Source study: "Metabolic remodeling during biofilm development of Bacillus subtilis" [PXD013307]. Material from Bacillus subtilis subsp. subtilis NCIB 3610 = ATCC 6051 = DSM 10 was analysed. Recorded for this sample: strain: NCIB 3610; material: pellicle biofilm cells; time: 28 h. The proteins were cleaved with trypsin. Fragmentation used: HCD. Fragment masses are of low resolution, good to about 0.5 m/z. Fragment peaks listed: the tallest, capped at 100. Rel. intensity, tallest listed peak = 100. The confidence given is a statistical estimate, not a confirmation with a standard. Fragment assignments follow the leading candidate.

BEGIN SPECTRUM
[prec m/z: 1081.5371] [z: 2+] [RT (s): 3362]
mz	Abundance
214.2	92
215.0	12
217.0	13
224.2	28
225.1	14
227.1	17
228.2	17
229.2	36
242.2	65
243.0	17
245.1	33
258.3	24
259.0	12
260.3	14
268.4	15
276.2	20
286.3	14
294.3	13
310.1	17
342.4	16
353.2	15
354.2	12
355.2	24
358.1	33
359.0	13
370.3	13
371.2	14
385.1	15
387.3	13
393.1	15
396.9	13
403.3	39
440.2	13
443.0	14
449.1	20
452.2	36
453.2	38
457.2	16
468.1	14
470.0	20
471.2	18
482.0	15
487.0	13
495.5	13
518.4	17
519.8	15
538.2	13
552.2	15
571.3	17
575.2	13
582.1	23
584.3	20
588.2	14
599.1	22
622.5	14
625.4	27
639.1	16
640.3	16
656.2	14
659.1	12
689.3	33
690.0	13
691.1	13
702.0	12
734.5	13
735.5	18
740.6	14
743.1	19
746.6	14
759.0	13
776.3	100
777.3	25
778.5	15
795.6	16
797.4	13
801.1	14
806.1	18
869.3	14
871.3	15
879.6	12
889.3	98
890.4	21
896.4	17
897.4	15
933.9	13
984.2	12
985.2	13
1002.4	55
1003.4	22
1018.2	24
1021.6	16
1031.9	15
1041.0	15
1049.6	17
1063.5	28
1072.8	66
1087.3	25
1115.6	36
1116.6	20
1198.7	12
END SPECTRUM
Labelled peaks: y3 (403.3) | y4 (518.4) | y5 (575.2) | y6 (689.3) | y7 (776.3) | y8 (889.3) | y9 (1002.4) | y10 (1115.6) | b2 (242.2) | b3 (355.2) | b4-H2O (452.2) | b4-NH3 (453.2) | a2 (214.2) | a5 (571.3) | precursor-H2O++ (1072.8) | y7 M+1 (777.3) | y8 M+1 (890.4) | y9 M+1 (1003.4) | y10 M+1 (1116.6)
Putative IDs: {"QIIDEFGEDILLSNGDIDR": "firm, 99%"}
Chemical formula: C93H148N24O35 | Calculated mass: 2161.0539 Da | Precursor error: +2.7 ppm | Explained intensity: 38% | Source protein: Dephospho-CoA kinase (coaE, O34932) | Species: Bacillus subtilis | Neutral mass: 2161.060 Da | Stretches of unproven order: Q1-I2, D4-D9, I17-R19